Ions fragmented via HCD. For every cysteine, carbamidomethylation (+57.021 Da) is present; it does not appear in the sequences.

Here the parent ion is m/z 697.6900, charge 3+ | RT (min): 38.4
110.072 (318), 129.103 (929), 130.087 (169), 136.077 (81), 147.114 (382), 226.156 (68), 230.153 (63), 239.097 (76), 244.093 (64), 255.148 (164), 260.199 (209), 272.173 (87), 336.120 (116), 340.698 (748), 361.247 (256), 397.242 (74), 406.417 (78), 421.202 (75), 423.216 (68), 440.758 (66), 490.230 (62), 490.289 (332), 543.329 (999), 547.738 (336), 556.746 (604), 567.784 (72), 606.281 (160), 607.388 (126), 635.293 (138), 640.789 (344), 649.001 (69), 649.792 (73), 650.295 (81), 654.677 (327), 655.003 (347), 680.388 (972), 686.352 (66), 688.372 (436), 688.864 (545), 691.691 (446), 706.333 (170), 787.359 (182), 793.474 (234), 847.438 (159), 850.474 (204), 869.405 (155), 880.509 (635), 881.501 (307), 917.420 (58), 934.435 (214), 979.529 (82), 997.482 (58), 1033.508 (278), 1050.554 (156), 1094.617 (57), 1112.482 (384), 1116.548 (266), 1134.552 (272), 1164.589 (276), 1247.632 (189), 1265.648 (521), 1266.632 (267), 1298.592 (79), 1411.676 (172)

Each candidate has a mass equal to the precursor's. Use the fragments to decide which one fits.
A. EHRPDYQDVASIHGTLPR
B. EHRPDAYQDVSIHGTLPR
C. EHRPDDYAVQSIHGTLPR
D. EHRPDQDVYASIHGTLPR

Candidate B, EHRPDAYQDVSIHGTLPR. b and y ions matched in the spectrum: 15 for A, 20 for B, 15 for C and 15 for D.

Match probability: 0.99
Interpreted peaks:
110.072,Imm-H
136.077,Imm-Y
244.093,int(QD)
255.148,y2-17
272.173,y2
340.698,y6^2
397.242,y7^2
423.216,b3
440.758,y8^2
490.230,b8-18^2
490.289,y9^2
543.329,y5
547.738,b9-18^2
556.746,b9^2
606.281,b10^2
635.293,b5
640.789,b11-18^2
649.792,b11^2
650.295,b11^2 iso1
654.677,y17^3
680.388,y6
691.691,p-18^3
706.333,b6
793.474,y7
869.405,b7
880.509,y8
1094.617,y10
1112.482,b9
1298.592,b11
1411.676,b12